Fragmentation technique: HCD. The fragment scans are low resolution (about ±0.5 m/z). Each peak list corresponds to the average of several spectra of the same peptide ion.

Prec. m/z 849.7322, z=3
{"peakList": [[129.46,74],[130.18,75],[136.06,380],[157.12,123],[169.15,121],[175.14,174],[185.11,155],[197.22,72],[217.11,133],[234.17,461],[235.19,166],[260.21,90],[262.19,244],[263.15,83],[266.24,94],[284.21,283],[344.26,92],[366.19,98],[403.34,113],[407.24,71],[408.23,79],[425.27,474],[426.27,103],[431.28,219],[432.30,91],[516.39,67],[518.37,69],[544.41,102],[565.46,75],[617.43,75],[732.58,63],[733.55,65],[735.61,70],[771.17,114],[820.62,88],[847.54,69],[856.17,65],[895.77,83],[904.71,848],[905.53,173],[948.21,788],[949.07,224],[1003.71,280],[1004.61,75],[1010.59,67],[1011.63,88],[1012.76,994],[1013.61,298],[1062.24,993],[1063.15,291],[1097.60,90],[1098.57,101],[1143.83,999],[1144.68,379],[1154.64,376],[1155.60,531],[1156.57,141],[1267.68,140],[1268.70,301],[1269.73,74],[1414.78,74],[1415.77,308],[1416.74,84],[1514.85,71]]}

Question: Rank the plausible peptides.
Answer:
1. NFYVESPAVAGMTEEEVEAYRR	almost certain, 99%

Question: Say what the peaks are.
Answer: 136.06 [imm. Y], 157.12 [y1-H2O], 175.14 [y1], 234.17 [a2], 262.19 [b2], 407.24 [b3-H2O], 408.23 [b3-NH3], 425.27 [b3], 426.27 [b3 isotope], 565.46 [y4], 735.61 [y12++], 771.17 [y13++], 820.62 [y14++], 856.17 [y15++], 904.71 [y16++], 948.21 [y17++], 1003.71 [y18-H2O++], 1012.76 [y18++], 1062.24 [y19++], 1143.83 [y20++]

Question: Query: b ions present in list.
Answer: b2 and b3.

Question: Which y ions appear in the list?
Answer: y1, y4, y12, y13, y14, y15, y16, y17, y18, y19 and y20.

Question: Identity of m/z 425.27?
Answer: The ion b3 gives the peak at m/z 425.27; it corresponds to the first 3 residues (NFY), charge 1+.